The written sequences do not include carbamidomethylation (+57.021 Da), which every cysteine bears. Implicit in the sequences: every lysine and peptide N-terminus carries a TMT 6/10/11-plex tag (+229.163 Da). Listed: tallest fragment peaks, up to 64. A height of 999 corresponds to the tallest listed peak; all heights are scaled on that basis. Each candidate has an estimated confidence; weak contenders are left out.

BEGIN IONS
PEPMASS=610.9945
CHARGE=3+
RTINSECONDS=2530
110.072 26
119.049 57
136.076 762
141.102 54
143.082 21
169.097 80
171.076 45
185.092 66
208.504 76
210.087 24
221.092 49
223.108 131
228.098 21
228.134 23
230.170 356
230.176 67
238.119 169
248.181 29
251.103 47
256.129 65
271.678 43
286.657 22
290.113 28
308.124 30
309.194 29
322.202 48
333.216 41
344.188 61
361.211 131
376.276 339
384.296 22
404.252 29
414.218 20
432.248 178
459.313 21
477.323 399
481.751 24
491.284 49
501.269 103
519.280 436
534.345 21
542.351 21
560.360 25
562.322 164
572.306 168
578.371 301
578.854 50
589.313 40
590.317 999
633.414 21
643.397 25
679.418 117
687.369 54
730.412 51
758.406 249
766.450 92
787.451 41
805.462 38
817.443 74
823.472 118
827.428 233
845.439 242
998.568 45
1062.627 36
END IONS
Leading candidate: MASAPASYGSTTTK - 99%
Molecular formula: C73[13C]8H133N17[15N]2O26S; Monoisotopic mass: 1829.9599 Da; Cleavages seen: 13 of 13; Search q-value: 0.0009; Species: Homo sapiens; Observed mass: 1829.962 Da
Explained peaks: 136.076 -> Y immonium; 141.102 -> int. AP-CO; 169.097 -> int. AP; 221.092 -> int. YG; 223.108 -> int. SY-CO; 230.170 -> intact tag; 238.119 -> int. SAP-H2O; 251.103 -> int. SY; 256.129 -> int. SAP; 290.113 -> int. SYG-H2O; 308.124 -> int. SYG; 333.216 -> a1; 361.211 -> b1; 376.276 -> y1; 404.252 -> a2; 432.248 -> b2; 459.313 -> y2-H2O; 477.323 -> y2; 491.284 -> a3; 501.269 -> b3-H2O; 519.280 -> b3; 560.360 -> y3-H2O; 562.322 -> a4; 572.306 -> b4-H2O; 578.371 -> y3; 590.317 -> b4; 679.418 -> y4; 687.369 -> b5; 730.412 -> a6; 758.406 -> b6; 766.450 -> y5; 805.462 -> y6-H2O; 817.443 -> a7; 823.472 -> y6; 827.428 -> b7-H2O; 845.439 -> b7

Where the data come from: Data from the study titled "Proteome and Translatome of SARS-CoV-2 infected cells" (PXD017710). The sample was prepared from Homo sapiens. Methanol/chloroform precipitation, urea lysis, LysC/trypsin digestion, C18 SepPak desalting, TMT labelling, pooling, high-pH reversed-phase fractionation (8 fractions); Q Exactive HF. Conditions of this sample: run type: fraction series; material: cells; fraction: 5. Cleaved with trypsin. Acquired on Q Exactive HF with HCD.